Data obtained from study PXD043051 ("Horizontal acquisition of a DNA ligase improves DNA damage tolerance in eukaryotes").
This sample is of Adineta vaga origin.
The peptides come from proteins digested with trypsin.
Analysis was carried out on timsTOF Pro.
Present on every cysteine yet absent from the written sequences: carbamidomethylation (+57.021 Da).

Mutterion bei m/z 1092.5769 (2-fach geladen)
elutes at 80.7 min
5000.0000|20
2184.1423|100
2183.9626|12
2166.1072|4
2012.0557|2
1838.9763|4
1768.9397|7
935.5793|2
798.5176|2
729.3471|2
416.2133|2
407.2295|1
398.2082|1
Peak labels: y7 = 798.5176; y8 +H = 935.5793; y15 = 1768.9397; y18 +TAA = 2012.0557; b5 = 416.2133; b8 +PES = 729.3471; b5-H2O = 398.2082; parent = 2184.1423
Call: TATAAPESPEFFHLANLIVR
Confidence: very likely, 90%
Alternative assignments: none found
PTMs: none; Theoretical neutral mass: 2183.1375 Da; Matched intensity: 74%; Backbone bonds with an ion: 5 of 19; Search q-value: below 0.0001; Neutral mass: 2183.139 Da; Order not fixed by the main ion series: T1-A2, T3-A5, P6-S8, P9-F12, L14-R20